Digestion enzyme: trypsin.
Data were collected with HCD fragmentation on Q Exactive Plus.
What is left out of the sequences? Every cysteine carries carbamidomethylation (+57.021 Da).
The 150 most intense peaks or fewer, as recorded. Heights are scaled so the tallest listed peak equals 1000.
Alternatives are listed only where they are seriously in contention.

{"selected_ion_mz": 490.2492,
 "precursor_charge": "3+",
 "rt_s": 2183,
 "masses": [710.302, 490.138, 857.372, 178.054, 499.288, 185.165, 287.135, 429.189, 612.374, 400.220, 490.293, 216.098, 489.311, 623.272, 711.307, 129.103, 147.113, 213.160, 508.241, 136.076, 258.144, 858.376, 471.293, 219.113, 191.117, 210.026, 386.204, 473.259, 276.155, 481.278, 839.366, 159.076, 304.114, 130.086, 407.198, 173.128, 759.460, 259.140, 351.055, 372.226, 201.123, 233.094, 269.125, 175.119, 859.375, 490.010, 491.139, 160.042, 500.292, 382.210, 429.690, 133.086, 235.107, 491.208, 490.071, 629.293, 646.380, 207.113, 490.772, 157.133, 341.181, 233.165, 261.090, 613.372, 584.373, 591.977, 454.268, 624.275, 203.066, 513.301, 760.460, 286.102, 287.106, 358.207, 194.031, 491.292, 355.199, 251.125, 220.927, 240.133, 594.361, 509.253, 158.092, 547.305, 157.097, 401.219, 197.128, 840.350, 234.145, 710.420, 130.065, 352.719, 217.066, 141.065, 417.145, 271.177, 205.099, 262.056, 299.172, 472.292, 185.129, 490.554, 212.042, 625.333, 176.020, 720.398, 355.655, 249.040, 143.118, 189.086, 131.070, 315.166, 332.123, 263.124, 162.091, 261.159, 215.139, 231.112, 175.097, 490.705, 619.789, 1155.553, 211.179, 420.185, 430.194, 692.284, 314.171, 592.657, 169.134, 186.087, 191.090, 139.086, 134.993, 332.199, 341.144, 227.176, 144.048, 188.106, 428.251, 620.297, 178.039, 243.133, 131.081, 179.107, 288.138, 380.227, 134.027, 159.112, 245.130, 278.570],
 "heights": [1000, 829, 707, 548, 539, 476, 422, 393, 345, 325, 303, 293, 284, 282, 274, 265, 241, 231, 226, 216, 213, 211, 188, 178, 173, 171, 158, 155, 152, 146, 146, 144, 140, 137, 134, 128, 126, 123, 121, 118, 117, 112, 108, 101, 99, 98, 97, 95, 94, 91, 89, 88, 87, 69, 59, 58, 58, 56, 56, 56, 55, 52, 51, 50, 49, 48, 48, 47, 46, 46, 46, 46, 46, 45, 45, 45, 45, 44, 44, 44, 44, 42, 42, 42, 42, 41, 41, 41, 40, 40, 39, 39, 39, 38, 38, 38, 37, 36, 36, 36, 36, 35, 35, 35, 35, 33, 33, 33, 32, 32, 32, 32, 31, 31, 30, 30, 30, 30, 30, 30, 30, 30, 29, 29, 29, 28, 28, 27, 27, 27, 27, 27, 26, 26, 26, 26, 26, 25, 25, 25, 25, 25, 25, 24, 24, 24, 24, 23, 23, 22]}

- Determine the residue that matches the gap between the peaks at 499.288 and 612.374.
  Gap: 113.086 | Match: leucine or isoleucine (L/I) | Residue mass: 113.084

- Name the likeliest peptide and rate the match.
  IVTGGAIFSDTMEK, confident

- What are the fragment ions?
  - y1-H2O, 129.103
- y1-NH3, 130.086
- int TG-CO, 131.081
- int TG-H2O, 141.065
- y1, 147.113
- int AI-CO, 157.133
- int TG, 159.076
- int VT-CO, 173.128
- int AI, 185.129
- a2, 185.165
- int GGA, 186.087
- int VT, 201.123
- int SD, 203.066
- int TM-CO, 205.099
- int FS-CO, 207.113
- b2, 213.160
- int TGG, 216.098
- int TM, 233.094
- int IF-CO, 233.165
- int FS, 235.107
- y2-H2O, 258.144
- int ME, 261.090
- int IF, 261.159
- y2, 276.155
- int SDT-H2O, 286.102
- int TGGA, 287.135
- int TGGA isotope, 288.138
- int GGAI, 299.172
- int SDT, 304.114
- int VTGG, 315.166
- int AIF, 332.199
- y6^2+, 355.655
- y3, 407.198
- y7-H2O^2+, 420.185
- b5, 428.251
- y7^2+, 429.189
- y7^2+ isotope, 429.690
- y7^2+ 2nd isotope, 430.194
- a6, 471.293
- a6 isotope, 472.292
- b6-H2O, 481.278
- b6, 499.288
- b6 isotope, 500.292
- y4, 508.241
- a7, 584.373
- b7-H2O, 594.361
- b7, 612.374
- b7 isotope, 613.372
- y12-H2O^2+, 619.789
- y5, 623.272
- y5 isotope, 624.275
- y6-H2O, 692.284
- y6, 710.302
- y6 isotope, 711.307
- y7-H2O, 839.366
- y7-NH3, 840.350
- y7, 857.372
- y7 isotope, 858.376
- y7 2nd isotope, 859.375

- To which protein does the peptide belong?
  Uncharacterized protein DDB_G0290685 (DDB_G0290685, Q54G14), residues 341 to 354.

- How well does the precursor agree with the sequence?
  Compared with the calculated m/z (490.2499), the error amounts to -1.5 ppm.

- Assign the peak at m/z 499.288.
  The signal at m/z 499.288 is annotated b6: the first 6 residues (IVTGGA), charge 1+.

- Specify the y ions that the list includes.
  y1, y2, y3, y4, y5, y6 and y7.